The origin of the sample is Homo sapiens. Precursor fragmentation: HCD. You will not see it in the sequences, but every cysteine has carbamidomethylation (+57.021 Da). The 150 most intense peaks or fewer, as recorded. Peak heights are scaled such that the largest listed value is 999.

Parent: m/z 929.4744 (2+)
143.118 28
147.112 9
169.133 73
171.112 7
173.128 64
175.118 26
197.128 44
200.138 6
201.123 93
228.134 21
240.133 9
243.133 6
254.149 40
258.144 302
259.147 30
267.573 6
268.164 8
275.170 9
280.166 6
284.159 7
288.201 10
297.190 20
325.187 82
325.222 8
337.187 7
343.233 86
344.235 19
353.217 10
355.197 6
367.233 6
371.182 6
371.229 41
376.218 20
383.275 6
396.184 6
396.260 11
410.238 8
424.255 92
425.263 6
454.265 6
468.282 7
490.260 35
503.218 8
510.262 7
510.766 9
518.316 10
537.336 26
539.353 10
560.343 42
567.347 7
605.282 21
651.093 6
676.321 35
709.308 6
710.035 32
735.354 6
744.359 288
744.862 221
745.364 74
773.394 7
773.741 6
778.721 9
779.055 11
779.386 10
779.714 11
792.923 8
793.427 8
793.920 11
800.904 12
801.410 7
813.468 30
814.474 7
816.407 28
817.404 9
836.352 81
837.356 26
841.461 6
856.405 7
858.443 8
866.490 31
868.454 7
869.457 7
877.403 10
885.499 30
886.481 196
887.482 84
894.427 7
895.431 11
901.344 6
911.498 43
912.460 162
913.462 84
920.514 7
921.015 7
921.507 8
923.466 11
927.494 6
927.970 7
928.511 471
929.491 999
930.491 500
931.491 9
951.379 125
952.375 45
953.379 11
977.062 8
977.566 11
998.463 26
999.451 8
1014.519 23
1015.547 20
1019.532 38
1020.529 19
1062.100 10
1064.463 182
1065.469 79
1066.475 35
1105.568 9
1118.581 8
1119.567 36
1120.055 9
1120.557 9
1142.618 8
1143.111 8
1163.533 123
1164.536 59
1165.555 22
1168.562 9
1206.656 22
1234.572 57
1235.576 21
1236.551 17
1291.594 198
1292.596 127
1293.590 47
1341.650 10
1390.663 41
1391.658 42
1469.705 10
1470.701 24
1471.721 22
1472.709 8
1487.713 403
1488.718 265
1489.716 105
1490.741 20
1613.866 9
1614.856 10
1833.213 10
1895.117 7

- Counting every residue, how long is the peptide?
  19 residues long.

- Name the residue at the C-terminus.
  Lysine (K).

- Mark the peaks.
  1487.713	y15
258.144	b3
744.359	y15 2+
1488.718	y15 13C
744.862	y15 2+ 13C
1291.594	y13
1064.463	y10
1292.596	y13 13C
951.379	y9
1163.533	y11
1489.716	y15 13C2
201.123	b2
424.255	PVGAV internal
343.233	a4
325.187	PVGA internal
836.352	y8
1065.469	y10 13C
745.364	y15 2+ 13C2
169.133	PV-CO internal
173.128	a2
1164.536	y11 13C
1234.572	y12
1293.590	y13 13C2
952.375	y9 13C
197.128	PV internal
1391.658	y14 13C
371.229	b4
1390.663	y14
254.149	PVG internal
1066.475	y10 13C2
490.260	y5
676.321	y7
259.147	b3 13C
143.118	LG-CO internal
837.356	y8 13C
537.336	PVGAVI internal
1470.701	y15-NH3
228.134	VGA internal
605.282	y6
1235.576	y12 13C
376.218	y4
344.235	a4 13C
800.904	y16 2+
953.379	y9 13C2
539.353	a6
1469.705	y15-H2O
353.217	b4-H2O
275.170	y3
240.133	b3-H2O
147.112	y1
268.164	GLP internal
171.112	LG internal
567.347	b6
468.282	b5
801.410	y16 2+ 13C
735.354	y15-H2O 2+
367.233	GLPV internal
200.138	y2-H2O

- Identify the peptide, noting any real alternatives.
  1. SLGLPVGAVIN[+0.9840]CADNTGAK	confident, 99%

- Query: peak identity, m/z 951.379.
  The ion at m/z 951.379 is y9, corresponding to the last 9 residues (NCADNTGAK), charge 1+.

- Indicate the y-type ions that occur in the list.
  y1, y3, y4, y5, y6, y7, y8, y9, y10, y11, y12, y13, y14, y15 and y16.

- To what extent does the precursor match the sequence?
  The error is +2.2 ppm relative to the theoretical m/z of 929.4724.